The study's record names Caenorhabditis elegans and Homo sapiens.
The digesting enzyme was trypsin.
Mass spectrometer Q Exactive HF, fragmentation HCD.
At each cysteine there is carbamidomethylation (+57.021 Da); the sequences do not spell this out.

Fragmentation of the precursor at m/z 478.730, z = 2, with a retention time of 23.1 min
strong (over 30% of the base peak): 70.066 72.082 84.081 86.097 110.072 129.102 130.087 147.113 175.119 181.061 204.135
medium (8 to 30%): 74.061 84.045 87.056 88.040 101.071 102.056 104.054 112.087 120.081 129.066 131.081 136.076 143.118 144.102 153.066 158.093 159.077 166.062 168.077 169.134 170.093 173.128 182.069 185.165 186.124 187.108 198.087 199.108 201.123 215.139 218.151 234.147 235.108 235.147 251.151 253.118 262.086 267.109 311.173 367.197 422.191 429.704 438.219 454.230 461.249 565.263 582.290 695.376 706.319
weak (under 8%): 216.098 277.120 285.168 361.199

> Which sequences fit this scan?
NM[+15.9949]LQSYGK (prob. 99%)

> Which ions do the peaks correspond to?
| m/z | ion |
|---|---|
| 147.113 | y1 |
| 204.135 | y2 |
| 367.197 | y3 |
| 454.230 | y4 |
| 582.290 | y5 |
| 695.376 | y6 |
| 262.086 | b2 |
| 129.102 | y1-H2O |
| 130.087 | y1-NH3 |
| 186.124 | y2-H2O |
| 187.108 | y2-NH3 |
| 565.263 | y5-NH3 |
| 198.087 | b2-CH4SO |
| 311.173 | b3-CH4SO |
| 87.056 | a1 |
| 84.045 | immonium Q-NH3 |
| 84.081 | immonium K-NH3 |
| 86.097 | immonium L/I |
| 101.071 | immonium Q |
| 104.054 | immonium M |
| 136.076 | immonium Y |

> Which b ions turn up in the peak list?
b2.